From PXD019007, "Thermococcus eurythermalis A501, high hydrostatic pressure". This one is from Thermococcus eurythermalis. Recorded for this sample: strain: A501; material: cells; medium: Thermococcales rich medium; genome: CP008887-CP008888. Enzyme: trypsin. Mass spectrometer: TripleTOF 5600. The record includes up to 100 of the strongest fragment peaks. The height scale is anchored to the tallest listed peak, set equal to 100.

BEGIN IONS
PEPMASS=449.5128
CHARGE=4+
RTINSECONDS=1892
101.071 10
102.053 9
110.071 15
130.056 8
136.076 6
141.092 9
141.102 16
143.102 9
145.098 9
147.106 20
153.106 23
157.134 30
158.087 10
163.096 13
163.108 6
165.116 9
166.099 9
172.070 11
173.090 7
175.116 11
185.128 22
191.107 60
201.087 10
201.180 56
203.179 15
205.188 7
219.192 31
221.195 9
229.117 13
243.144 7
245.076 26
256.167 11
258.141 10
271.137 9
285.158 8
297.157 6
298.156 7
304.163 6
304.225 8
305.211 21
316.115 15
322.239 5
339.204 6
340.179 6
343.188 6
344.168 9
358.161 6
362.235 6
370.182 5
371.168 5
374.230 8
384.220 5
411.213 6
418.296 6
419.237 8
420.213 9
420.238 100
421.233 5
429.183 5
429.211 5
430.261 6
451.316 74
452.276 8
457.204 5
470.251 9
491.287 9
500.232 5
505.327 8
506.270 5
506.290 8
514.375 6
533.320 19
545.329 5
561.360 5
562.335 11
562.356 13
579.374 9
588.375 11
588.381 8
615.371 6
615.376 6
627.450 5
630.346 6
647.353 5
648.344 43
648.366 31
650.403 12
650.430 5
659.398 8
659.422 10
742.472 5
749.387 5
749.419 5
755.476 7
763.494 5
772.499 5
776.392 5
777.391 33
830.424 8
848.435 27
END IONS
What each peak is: 451.316: y1 +K(itraq8), 579.374: y2 +Q, 650.403: y3 +A, 763.494: y4 +I, 420.238: b1 +(itraq8)-D, 533.320: b2 +L, 648.344: b3 +D, 777.391: b4 +E, 848.435: b5 +A, 561.360: y2-H2O, 562.356: y2-NH3, 630.346: b3-H2O, 830.424: b5-H2O, 505.327: a2, 316.115: int(DEA), 358.161: int(LDE), 384.220: int(AIAQ), 101.071: immonium Q, 102.053: immonium E, 305.211: tag ion
Putative peptide: (itraq8)-DLDEALAIAQK(itraq8), probability 99%
Molecular formula: C65[13C]14H135N19[15N]2O25
Monoisotopic mass: 1794.0348 Da
Bonds covered: 9 of 10
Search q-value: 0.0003
From protein: Pyruvate synthase subunit PorA (porA, A0A097QRN7)
Location: 364-374
Measured neutral mass: 1794.022 Da